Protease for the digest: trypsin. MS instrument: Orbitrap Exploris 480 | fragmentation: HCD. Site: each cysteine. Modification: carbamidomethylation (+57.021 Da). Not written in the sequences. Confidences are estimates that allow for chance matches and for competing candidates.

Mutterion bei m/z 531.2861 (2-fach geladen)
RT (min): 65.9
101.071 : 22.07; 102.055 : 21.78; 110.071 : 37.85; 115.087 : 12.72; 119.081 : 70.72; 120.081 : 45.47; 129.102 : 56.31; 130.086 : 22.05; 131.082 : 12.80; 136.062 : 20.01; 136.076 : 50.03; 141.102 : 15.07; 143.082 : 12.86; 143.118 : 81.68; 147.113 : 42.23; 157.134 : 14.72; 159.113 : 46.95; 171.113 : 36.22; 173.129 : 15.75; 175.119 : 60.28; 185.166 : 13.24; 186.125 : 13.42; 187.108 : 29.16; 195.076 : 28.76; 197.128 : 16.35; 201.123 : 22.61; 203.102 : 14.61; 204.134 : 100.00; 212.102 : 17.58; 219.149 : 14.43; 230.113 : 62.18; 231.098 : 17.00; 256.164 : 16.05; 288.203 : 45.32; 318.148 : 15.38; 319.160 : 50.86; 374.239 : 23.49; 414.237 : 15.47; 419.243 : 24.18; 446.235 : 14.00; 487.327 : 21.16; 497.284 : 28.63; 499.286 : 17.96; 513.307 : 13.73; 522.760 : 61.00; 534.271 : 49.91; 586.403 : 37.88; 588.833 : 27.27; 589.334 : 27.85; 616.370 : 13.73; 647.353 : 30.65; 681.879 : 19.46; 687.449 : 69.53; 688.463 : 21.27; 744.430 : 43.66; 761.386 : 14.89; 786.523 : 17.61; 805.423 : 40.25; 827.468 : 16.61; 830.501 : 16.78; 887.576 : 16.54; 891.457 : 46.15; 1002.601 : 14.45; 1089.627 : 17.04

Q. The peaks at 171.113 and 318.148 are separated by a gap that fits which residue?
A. Spacing 147.035 -> methionine (M) with oxidation, residue mass 147.035.

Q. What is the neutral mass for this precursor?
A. M = (m/z − 1.00728) × 2 = 1060.558 Da.

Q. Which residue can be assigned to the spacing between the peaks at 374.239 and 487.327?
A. The gap is 113.088, which matches leucine or isoleucine (L/I), residue mass 113.084.

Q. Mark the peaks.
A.
- 147.11: y1
- 204.13: y2
- 374.24: y4
- 487.33: y5
- 744.43: y7
- 891.46: y8
- 446.24: y8(2+)
- 171.11: b2
- 318.15: b3
- 129.10: y1-H2O
- 130.09: y1-NH3
- 186.13: y2-H2O
- 187.11: y2-NH3
- 414.24: y8-CH4SO(2+)
- 143.12: a2
- 499.29: parent-CH4SO(2+)
- 101.07: imm Q
- 102.06: imm E

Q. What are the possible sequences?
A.
- GLM(+15.99)EQLGIGK: 0.99
Probable second peptide in the scan: TQSVSSDTVTGILKR (3+, m/z 531.29): y1 175.12, b2 230.11, y5 586.40, y6 687.45, y7 786.52, y10 1089.63